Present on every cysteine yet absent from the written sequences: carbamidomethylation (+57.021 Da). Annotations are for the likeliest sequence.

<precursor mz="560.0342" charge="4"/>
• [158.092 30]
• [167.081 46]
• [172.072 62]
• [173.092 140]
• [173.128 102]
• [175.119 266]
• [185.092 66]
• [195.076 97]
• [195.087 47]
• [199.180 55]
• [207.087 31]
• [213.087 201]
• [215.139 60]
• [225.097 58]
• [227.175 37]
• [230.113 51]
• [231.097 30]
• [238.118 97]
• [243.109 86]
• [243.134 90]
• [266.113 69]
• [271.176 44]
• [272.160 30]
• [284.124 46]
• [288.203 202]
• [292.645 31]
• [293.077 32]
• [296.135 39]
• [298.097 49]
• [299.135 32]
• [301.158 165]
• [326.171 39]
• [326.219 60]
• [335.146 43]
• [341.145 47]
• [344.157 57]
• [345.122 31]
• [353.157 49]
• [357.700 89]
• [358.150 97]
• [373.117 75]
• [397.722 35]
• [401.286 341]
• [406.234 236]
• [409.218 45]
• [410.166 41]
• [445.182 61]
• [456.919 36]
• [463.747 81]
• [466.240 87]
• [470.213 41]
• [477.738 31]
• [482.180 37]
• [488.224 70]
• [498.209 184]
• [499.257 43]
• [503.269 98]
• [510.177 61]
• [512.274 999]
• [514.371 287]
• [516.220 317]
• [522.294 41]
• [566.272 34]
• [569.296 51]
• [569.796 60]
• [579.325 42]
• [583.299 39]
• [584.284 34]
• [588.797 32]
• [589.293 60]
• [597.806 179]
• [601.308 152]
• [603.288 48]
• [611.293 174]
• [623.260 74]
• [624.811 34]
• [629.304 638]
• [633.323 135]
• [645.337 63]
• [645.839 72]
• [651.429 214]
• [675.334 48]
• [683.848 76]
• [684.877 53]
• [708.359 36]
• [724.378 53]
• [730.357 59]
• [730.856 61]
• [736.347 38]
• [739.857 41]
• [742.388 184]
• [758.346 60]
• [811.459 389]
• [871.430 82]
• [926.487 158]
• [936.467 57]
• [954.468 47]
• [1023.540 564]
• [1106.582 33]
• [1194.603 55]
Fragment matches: y1 175.12, y2 288.20, y3 401.29, y4 514.37, y5 651.43, y5^2 326.22, y6 811.46, y6^2 406.23, y7 926.49, y7^2 463.75, y8 1023.54, y8^2 512.27, y9^2 569.30, y10 1194.60, y10^2 597.81, y11^2 633.32, y12^2 683.85, b3 358.15, b4 445.18, b5 516.22, b6 629.30, b7 742.39, b8 871.43, y1-17 158.09, y2-17 271.18, y6-17^2 397.72, y8-18^2 503.27, y10-18^2 588.80, y10-17^2 589.29, y11-17^2 624.81, y12-17^2 675.33, y13-17^2 739.86, b5-18 498.21, b6-18 611.29, b7-18 724.38, b9-18 954.47, b9-18^2 477.74, a5 488.22, a6 601.31, internal-GN 172.07, internal-TA 173.09, internal-PD-28 185.09, internal-GH 195.09, internal-II-28 199.18, internal-HS-18 207.09, internal-PD 213.09, internal-IE-28 215.14, internal-HS 225.10, internal-II 227.18, internal-TAG 230.11, internal-ET 231.10, internal-AGN 243.11, internal-IE 243.13, internal-SAI 272.16, internal-HSA 296.14, internal-CH 298.10, internal-TAGN 344.16, internal-GHSA 353.16, internal-PDC 373.12, internal-HSAI 409.22, internal-PDCH 510.18, internal-PDCHI 623.26, internal-PDCHII 736.35, y9^2+i 569.80
Peptide: YGHSAIIETAGNPDCHIILR
Chance of being right: 0.99
Mods: only the fixed ones; Molecular formula: C97H153N29O30S; Precursor mass error: +0.8 ppm; Explained intensity: 81%; Bond coverage: 17 of 19; Observed mass: 2236.108 Da; Residues whose order the peaks leave open: Y1-H3

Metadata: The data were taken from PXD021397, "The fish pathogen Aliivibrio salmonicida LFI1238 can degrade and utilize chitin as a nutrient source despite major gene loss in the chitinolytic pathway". organism=Aliivibrio salmonicida LFI1238. The study tests whether the fish pathogen Aliivibrio salmonicida LFI1238 can degrade and use chitin despite gene decay in its chitinolytic pathway. Proteomics was done on cultures grown on beta-chitin as the sole carbon source, split into supernatant, cell pellet and substrate-bound fractions, to detect the chitinase and lytic polysaccharide monooxygenases. Conditions of this sample: strain: LFI1238; medium: minimal medium with 1% beta-chitin as sole carbon source; time: mid-exponential phase. Digestion enzyme: trypsin. Instrument used: Q Exactive. Fragmentation used: HCD.